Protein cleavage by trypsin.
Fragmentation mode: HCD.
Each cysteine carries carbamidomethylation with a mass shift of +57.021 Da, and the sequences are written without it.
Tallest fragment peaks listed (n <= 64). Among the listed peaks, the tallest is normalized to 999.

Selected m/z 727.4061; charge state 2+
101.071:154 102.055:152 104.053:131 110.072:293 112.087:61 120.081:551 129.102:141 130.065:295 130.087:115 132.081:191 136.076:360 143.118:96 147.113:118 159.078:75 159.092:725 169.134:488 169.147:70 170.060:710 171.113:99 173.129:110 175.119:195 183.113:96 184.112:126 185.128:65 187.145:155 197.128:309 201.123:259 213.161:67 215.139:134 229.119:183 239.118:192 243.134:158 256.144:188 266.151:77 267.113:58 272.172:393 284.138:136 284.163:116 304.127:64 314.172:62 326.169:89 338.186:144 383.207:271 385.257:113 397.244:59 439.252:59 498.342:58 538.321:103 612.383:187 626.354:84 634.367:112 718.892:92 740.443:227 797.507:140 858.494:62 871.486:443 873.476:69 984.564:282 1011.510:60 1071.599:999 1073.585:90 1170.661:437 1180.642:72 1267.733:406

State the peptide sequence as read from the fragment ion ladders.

The precursor sits at m/z 727.4061 with charge 2+, so the neutral mass is 1452.798 Da.

y ladder (C-terminus first), start = water + proton (19.018):
y1 175.119: +156.101 = R
y2 272.172: +97.053 = P
y3 385.257: +113.085 = L/I
y4 498.342: +113.085 = L/I
y5 612.383: +114.041 = N
y6 740.443: +128.060 = Q
y7 871.486: +131.043 = M
y8 984.564: +113.078 = L/I
y9 1071.599: +87.035 = S
y10 1170.661: +99.062 = V
y11 1267.733: +97.072 = P
Last y ion to MH+: 186.07 = W

b ions, from the N-terminus, starting at a proton (1.007):
b2 284.138: +283.131 = a gap, perhaps P + W
b3 383.207: +99.069 = V

With a calculated mass of 1452.791 Da, WPVSLMQNLLPR is the matched peptide. Note that the steps do not separate L from I.

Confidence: confident
Ion assignments: {"175.119": "y1+", "272.172": "y2+", "385.257": "y3+", "498.342": "y4+", "612.383": "y5+", "740.443": "y6+", "871.486": "y7+", "984.564": "y8+", "1071.599": "y9+", "1170.661": "y10+", "1267.733": "y11+", "634.367": "y11++", "284.138": "b2+", "383.207": "b3+", "256.144": "a2+", "718.892": "prec-NH3++", "169.134": "internal PV-CO", "173.129": "internal SL-CO", "183.113": "internal SL-H2O", "197.128": "internal PV", "201.123": "internal SL", "266.151": "internal PVS-H2O", "284.163": "internal PVS", "397.244": "internal PVSL", "101.071": "Imm-Q", "104.053": "Imm-M", "112.087": "Imm-R-NH3", "159.092": "Imm-W"}